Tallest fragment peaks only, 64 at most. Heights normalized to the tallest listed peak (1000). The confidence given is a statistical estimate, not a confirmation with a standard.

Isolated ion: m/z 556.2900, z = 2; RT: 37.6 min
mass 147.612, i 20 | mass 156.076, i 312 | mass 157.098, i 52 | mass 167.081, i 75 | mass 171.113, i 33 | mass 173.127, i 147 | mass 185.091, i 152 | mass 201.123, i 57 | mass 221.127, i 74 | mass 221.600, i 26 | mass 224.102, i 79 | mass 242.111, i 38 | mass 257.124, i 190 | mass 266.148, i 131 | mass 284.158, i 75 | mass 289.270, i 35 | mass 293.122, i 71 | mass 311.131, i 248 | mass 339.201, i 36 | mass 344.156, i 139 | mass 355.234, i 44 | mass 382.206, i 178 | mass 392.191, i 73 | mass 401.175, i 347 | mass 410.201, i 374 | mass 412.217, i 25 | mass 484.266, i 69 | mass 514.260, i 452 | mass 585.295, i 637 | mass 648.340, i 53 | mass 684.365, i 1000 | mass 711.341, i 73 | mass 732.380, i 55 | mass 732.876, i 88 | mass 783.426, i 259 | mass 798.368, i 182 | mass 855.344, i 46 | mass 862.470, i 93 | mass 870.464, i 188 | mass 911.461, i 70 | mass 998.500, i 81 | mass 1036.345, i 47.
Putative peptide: SGPSVVALGSTH
Match probability: 99%
Next best: n/a
Molecular formula: C47H78N14O17
Monoisotopic mass: 1110.5669 Da
Share of listed intensity explained: 76%
Backbone bonds with an ion: 10 of 11
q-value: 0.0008
Cleavage: one end was not made by the enzyme
Order taken from the database: S1-G2
Annotation: 156.076 = y1; 157.098 = PS-CO internal; 167.081 = PS-H2O internal; 171.113 = VA internal; 185.091 = PS internal; 224.102 = b3-H2O; 242.111 = b3; 257.124 = y2; 266.148 = PSV-H2O internal; 284.158 = PSV internal; 311.131 = b4-H2O; 344.156 = y3; 401.175 = y4; 410.201 = b5-H2O; 484.266 = y10²⁺; 514.260 = y5; 585.295 = y6; 684.365 = y7; 783.426 = y8; 870.464 = y9

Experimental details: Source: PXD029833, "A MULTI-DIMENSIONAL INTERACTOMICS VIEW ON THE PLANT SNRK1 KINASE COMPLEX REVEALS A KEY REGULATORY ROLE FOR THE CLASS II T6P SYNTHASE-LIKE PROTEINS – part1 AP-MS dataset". Derived from Arabidopsis thaliana. Digestion of the proteins employed trypsin.